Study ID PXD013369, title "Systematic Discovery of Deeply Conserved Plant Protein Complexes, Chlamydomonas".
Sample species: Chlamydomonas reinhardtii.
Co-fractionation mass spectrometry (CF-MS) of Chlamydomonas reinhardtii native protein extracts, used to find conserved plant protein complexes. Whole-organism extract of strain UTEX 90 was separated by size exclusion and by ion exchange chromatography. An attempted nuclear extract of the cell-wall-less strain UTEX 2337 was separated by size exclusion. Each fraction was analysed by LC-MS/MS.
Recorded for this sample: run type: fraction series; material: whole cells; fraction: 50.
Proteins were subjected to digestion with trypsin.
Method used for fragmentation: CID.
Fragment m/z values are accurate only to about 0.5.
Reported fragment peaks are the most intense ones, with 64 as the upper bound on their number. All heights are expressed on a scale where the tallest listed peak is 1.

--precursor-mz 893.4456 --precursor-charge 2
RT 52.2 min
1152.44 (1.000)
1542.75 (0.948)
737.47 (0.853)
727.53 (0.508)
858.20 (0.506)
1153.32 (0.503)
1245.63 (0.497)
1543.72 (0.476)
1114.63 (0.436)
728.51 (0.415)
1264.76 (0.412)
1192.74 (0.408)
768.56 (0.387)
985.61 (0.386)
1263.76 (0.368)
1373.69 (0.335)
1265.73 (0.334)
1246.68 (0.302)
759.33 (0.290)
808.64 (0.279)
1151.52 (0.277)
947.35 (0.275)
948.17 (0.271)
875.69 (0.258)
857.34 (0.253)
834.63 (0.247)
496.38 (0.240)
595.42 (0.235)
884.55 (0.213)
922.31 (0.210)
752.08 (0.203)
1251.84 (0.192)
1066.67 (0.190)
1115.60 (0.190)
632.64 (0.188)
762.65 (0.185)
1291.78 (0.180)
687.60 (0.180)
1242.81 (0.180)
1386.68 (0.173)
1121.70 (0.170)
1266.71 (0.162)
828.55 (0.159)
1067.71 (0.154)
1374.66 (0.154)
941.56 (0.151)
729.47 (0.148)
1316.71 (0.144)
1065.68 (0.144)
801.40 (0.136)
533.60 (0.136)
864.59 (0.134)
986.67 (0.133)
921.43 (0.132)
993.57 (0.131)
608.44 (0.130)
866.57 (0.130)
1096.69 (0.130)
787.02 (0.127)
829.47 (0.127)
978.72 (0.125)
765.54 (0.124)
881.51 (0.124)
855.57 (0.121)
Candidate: GLLEGAMETFEAHGVPK, high, 99%
Calculated monoisotopic mass: 1784.8767 Da
Residues whose order the peaks leave open: G1-L2, T9-F10, A12-H13, G14-V15, P16-K17
Explained peaks: y6 (608.44), y13++ (687.60), y7 (737.47), y14++ (752.08), b8 (801.40), y15++ (808.64), y9 (985.61), y9 isotope (986.67), y10 (1114.63), y10 isotope (1115.60), y11 (1245.63), y11 isotope (1246.68), y12 (1316.71), y13 (1373.69), y13 isotope (1374.66), b13 (1386.68), b15 (1542.75), b15 isotope (1543.72)